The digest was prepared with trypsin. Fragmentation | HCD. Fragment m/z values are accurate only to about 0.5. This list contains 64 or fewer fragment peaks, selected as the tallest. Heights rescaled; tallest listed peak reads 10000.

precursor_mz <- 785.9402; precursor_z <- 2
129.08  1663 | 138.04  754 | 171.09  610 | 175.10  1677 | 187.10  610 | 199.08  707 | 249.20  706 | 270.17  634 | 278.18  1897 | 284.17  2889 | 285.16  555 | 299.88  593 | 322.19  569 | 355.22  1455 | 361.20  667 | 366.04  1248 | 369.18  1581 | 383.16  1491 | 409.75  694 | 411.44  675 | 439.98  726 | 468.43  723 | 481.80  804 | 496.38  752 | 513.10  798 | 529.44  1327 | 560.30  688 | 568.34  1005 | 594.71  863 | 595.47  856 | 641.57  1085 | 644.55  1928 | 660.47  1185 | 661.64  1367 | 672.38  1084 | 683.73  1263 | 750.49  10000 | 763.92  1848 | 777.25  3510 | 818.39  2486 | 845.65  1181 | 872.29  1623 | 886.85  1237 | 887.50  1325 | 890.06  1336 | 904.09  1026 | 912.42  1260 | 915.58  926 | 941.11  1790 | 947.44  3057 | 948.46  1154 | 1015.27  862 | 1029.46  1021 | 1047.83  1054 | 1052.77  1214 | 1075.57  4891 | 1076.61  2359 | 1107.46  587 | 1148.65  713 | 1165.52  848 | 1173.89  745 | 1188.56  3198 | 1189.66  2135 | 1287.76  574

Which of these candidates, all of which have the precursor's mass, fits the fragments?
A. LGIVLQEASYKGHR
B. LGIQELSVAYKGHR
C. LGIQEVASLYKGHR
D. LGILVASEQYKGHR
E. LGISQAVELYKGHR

Answer: A

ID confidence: 99%
Ions assigned: 171.09 -> b_2, 175.10 -> y_1, 284.17 -> b_3, 355.22 -> a_4, 369.18 -> y_3, 383.16 -> b_4, 409.75 -> y_7++, 468.43 -> a_5, 496.38 -> b_5, 594.71 -> y_10++, 644.55 -> y_11++, 660.47 -> y_5, 777.25 -> p-H2O++, 818.39 -> y_7, 947.44 -> y_8, 948.46 -> y_8 13C, 1075.57 -> y_9, 1076.61 -> y_9 13C, 1188.56 -> y_10, 1189.66 -> y_10 13C, 1287.76 -> y_11